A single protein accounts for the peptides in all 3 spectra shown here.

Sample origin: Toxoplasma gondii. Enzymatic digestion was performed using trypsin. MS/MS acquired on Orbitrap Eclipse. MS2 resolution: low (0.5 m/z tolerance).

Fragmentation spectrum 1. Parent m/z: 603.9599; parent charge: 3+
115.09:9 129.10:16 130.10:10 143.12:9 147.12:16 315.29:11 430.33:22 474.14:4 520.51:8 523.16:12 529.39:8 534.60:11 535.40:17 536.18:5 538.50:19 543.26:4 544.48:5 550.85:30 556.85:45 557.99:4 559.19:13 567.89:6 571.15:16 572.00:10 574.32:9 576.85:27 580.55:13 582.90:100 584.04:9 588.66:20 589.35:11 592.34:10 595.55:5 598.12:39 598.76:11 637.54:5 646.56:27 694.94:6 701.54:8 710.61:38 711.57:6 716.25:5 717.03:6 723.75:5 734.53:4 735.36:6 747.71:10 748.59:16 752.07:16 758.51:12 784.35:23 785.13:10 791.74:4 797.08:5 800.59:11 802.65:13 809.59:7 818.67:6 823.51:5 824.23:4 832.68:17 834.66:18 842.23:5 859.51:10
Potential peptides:
#1 AATM[Oxidation]KTDSETGTREPAK (prob. 0.99)
Explained peaks:
a2: 115.09
y1-H2O: 129.10
b2: 143.12
y1: 147.12
y3: 315.29
y8++: 430.33
y14+++: 523.16
y10++: 538.50
y15+++: 556.85
y16+++: 580.55
a6: 592.34
precursor-H2O+++: 598.12
y12++: 646.56
y13++: 710.61
b7: 735.36
b14++: 748.59
y7: 758.51
y14++: 784.35
b15++: 797.08
b16++: 832.68
y15++: 834.66
y8: 859.51

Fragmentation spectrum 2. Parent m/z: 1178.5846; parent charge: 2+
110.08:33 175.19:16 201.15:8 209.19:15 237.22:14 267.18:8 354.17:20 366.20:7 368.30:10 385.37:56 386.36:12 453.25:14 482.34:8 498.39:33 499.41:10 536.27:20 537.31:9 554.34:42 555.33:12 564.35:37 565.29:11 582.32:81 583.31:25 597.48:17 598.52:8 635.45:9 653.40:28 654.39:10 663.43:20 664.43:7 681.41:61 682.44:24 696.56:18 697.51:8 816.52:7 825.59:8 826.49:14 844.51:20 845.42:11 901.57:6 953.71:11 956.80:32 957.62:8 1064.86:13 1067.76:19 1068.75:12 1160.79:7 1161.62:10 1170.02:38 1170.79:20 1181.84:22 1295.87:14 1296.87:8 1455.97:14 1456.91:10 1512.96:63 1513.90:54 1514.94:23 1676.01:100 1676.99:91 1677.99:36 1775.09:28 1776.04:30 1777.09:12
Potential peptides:
#1 EVSEHVYGC[Carbamidomethyl]DINQEVVLPLR (prob. 0.99)
Explained peaks:
H immonium: 110.08
y1: 175.19
a2: 201.15
y3-NH3: 368.30
y3: 385.37
y3 isotope: 386.36
y4: 498.39
y4 isotope: 499.41
a5: 554.34
b5-H2O: 564.35
b5-H2O isotope: 565.29
b5: 582.32
b5 isotope: 583.31
y5: 597.48
y5 isotope: 598.52
a6: 653.40
b6-H2O: 663.43
b6: 681.41
b6 isotope: 682.44
y6: 696.56
y6 isotope: 697.51
a7: 816.52
y7: 825.59
b7-H2O: 826.49
b7: 844.51
b7 isotope: 845.42
b8: 901.57
y8: 953.71
y16++: 956.80
y18++: 1064.86
y9: 1067.76
y9 isotope: 1068.75
precursor-H2O++: 1170.02
y11: 1295.87
y11 isotope: 1296.87
y12: 1455.97
y12 isotope: 1456.91
y13: 1512.96
y13 isotope: 1513.90
y14: 1676.01
y14 isotope: 1676.99
y15: 1775.09
y15 isotope: 1776.04

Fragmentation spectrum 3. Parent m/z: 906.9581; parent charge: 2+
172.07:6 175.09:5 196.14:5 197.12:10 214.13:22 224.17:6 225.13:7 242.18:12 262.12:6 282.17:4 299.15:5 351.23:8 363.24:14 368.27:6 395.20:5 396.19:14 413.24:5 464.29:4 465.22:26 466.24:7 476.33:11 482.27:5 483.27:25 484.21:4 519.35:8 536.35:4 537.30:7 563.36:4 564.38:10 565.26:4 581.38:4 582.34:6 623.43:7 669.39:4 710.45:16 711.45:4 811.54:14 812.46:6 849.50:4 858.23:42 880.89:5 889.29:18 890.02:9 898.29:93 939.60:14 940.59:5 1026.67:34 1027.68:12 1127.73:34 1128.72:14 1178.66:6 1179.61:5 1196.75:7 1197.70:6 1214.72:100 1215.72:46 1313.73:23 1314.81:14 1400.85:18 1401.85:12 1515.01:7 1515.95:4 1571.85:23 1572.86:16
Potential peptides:
#1 QLGNSVSTSQTSFLTSR (prob. 0.99)
Explained peaks:
y1: 175.09
a2: 214.13
b2-H2O: 224.17
b2-NH3: 225.13
b2: 242.18
y2: 262.12
b3-NH3: 282.17
b3: 299.15
y3: 363.24
b4-H2O: 395.20
b4-NH3: 396.19
b4: 413.24
y4: 476.33
b5-H2O: 482.27
b5-NH3: 483.27
b5-NH3 isotope: 484.21
y10++: 564.38
b6-H2O: 581.38
b6-NH3: 582.34
y5: 623.43
b7-NH3: 669.39
y6: 710.45
y6 isotope: 711.45
y7: 811.54
y7 isotope: 812.46
precursor-H2O++: 898.29
y8: 939.60
y8 isotope: 940.59
y9: 1026.67
y9 isotope: 1027.68
y10: 1127.73
y10 isotope: 1128.72
y11-H2O: 1196.75
y11: 1214.72
y11 isotope: 1215.72
y12: 1313.73
y12 isotope: 1314.81
y13: 1400.85
y13 isotope: 1401.85
y15: 1571.85
y15 isotope: 1572.86

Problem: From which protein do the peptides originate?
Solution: Uncharacterized protein (TGME49_234270, S8GEH3).